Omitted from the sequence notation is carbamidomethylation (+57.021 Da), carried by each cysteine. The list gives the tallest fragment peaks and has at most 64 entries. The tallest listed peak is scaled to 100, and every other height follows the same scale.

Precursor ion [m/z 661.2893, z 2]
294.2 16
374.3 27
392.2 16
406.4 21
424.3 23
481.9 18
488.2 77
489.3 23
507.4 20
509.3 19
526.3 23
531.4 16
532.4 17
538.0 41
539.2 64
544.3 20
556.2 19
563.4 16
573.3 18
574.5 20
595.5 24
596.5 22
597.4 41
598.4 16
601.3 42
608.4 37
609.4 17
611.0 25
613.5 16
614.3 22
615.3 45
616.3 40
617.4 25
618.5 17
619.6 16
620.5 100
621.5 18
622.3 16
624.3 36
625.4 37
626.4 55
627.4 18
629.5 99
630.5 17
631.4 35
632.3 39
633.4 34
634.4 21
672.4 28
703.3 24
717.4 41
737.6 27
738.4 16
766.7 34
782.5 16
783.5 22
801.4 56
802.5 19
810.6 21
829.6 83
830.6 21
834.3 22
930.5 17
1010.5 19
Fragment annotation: y2 +M[Oxidation]K 294.2; y4 +GH 488.2; y5 +I 601.3; y6 +A 672.4; y7 +E 801.4; y8 +E 930.5; y9^2+ +F 539.2; b3 +EDF 392.2; b7 834.3; b3-H2O 374.3; b6-H2O 703.3; b9-H2O 1010.5; y4 13C 489.3; y7 13C 802.5
Peptide call: EDFEEAIGHM[Oxidation]K, probability 99%
Elemental formula: C56H84N14O21S
Calculated mass: 1320.5656 Da
Precursor error: -1.2 ppm
Explained intensity: 24%
Bonds covered: 7 of 10
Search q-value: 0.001
Source protein: pyruvate, phosphate dikinase (TCDM_00696, V5BBD4)
Residues: 156-166
Organism: Trypanosoma cruzi
Measured neutral mass: 1320.564 Da
Residues whose order the peaks leave open: E1-D2, G8-H9, M10-K11

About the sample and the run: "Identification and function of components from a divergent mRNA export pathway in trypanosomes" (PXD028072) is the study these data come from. Organism of origin: Trypanosoma cruzi Dm28c. Digestion of the proteins employed trypsin. Run on LTQ Orbitrap XL ETD. Fragment tolerance: 0.5 m/z.